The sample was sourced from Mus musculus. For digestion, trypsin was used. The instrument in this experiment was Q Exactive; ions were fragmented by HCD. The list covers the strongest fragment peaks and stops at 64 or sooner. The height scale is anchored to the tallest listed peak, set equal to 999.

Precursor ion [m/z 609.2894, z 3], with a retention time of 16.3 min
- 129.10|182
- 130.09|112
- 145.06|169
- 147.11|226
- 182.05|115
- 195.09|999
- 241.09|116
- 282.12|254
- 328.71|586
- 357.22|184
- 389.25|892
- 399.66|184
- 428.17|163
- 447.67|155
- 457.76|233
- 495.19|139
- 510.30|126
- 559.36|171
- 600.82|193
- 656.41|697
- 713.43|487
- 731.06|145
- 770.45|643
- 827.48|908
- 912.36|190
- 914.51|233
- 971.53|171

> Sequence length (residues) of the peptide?
Residue count: 22.

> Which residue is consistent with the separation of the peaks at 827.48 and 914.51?
Gap 87.03: serine (S), residue mass 87.03.

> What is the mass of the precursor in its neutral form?
The value is 1824.846 Da, the product of (m/z − 1.00728) and 3.

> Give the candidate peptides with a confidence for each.
GHSGGSSGGGGGGSGGGPGIK[+114.0429]K, probability 99%

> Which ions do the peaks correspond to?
{"y1": 147.11, "y2": 389.25, "y4": 559.36, "y5": 656.41, "y5++": 328.71, "y6": 713.43, "y6++": 357.22, "y7": 770.45, "y8": 827.48, "y9": 914.51, "y9++": 457.76, "y10": 971.53, "b2": 195.09, "b3": 282.12, "b11++": 399.66, "b12++": 428.17, "b13": 912.36, "y1-H2O": 129.10, "y1-NH3": 130.09, "b13-H2O++": 447.67, "int SG": 145.06, "int PGIK[+114.0429]": 510.30}

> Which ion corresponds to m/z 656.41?
It is y5 at m/z 656.41: the last 5 residues (PGIKK), charge 1+.

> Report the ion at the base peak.
The peak at m/z 195.09 is b2: the first 2 residues (GH), charge 1+.

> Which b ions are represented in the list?
b2, b3, b11, b12 and b13.